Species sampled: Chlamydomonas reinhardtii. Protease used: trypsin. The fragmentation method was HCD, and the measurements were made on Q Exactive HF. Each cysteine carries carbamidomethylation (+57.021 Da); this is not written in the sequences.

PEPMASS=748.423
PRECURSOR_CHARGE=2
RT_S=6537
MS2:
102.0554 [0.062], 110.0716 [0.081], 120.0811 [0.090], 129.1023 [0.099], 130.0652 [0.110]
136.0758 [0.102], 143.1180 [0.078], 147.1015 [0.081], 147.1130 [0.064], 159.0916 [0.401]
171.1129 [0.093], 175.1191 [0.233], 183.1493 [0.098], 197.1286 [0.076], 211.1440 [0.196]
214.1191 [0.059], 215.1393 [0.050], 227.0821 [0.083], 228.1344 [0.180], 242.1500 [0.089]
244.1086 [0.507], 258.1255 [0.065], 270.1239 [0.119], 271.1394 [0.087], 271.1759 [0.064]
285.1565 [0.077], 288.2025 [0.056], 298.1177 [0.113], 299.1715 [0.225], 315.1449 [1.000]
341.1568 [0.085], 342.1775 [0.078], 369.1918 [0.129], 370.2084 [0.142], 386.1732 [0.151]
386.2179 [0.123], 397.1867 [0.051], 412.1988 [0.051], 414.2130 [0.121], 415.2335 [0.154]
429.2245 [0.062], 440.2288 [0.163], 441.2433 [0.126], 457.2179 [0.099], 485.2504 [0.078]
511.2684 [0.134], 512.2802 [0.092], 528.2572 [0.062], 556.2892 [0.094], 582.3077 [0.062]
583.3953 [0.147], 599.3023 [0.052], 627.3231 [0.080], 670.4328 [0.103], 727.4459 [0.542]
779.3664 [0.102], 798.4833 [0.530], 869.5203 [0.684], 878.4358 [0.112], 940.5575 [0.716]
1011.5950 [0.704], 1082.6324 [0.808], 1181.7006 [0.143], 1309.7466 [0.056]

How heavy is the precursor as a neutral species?
Applying (m/z − 1.00728) × 2 yields 1494.831 Da.

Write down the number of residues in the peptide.
The peptide has 16 residues.

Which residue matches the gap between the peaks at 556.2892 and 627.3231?
Difference 71.0339, in line with alanine (A) (residue mass 71.0371).

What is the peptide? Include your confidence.
WGAVAAAAAGSPVVLR (prob. 0.99)

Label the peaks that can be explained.
175.1191 is y(1) | 288.2025 is y(2) | 583.3953 is y(5) | 727.4459 is y(7) | 798.4833 is y(8) | 869.5203 is y(9) | 940.5575 is y(10) | 1011.5950 is y(11) | 1082.6324 is y(12) | 1181.7006 is y(13) | 244.1086 is b(2) | 315.1449 is b(3) | 414.2130 is b(4) | 485.2504 is b(5) | 556.2892 is b(6) | 627.3231 is b(7) | 271.1759 is y(2)-NH3 | 386.2179 is a(4) | 143.1180 is internal AV-CO | 171.1129 is internal AV | 197.1286 is internal PV | 214.1191 is internal AAA | 228.1344 is internal GAV | 242.1500 is internal AVA | 271.1394 is internal AAAG | 285.1565 is internal AAAA | 299.1715 is internal GAVA | 159.0916 is W immonium

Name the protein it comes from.
SRCR domain-containing protein (CHLRE_05g240700v5, A0A2K3DT68), residues 1157 to 1172.